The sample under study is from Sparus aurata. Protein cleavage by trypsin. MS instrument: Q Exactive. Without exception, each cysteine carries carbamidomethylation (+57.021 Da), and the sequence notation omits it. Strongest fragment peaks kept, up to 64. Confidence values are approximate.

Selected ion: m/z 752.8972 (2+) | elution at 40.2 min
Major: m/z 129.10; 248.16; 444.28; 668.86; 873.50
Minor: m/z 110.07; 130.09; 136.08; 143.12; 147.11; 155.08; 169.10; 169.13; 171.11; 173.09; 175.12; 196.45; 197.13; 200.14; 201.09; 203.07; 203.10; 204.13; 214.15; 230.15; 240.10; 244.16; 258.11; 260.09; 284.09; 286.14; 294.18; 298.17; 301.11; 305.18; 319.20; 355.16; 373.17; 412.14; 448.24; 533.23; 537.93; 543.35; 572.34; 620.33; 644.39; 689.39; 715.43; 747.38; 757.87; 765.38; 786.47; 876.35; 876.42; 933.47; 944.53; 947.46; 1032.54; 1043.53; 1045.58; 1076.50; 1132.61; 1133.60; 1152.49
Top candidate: LGDSSTASAATVPVTK - 0.99
Modified residues: none
Molecular formula: C63H109N17O25
Mass error: +1.2 ppm
Intensity explained: 53%
Backbone bonds with an ion: 13 of 15
From protein: Ubiquitin carboxyl-terminal hydrolase 48 (USP48, A0A671WD69)
Position in protein: 946-961
Measured neutral mass: 1503.780 Da
Order not fixed by the main ion series: L1-G2, P13-V14
Annotated peaks: 147.11: y1; 248.16: y2; 444.28: y4; 543.35: y5; 644.39: y6; 715.43: y7; 786.47: y8; 873.50: y9; 944.53: y10; 1045.58: y11; 1132.61: y12; 171.11: b2; 286.14: b3; 373.17: b4; 129.10: y1-H2O; 130.09: y1-NH3; 230.15: y2-H2O; 355.16: b4-H2O; 143.12: a2; 155.08: internal TA-H2O; 169.13: internal VP-CO; 173.09: internal TA; 197.13: internal VP; 203.07: internal DS; 260.09: internal GDS; 298.17: internal TVP; 1133.60: y12 isotope